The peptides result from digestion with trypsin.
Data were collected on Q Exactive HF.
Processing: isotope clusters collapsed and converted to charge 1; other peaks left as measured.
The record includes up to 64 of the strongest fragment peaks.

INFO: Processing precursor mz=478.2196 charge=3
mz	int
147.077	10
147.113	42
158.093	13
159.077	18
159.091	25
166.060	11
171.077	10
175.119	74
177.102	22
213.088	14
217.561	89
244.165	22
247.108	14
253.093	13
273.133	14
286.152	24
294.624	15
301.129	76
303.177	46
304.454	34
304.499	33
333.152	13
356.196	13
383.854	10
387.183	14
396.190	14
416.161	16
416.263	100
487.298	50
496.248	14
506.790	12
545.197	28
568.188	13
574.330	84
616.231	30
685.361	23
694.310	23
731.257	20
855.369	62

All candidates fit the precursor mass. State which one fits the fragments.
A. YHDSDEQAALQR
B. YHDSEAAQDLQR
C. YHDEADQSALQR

YHDEADQSALQR, option C.

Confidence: firm
Annotated peaks:
y1 +R	175.119
y2 +Q	303.177
y3 +L	416.263
y4 +A	487.298
y5 +S	574.330
b2 +YH	301.129
b3 +D	416.161
b4 +E	545.197
b5 +A	616.231
b6 +D	731.257
y1-NH3	158.093
y2-NH3	286.152
y6-NH3	685.361
a2	273.133
int SA	159.077
int HD	253.093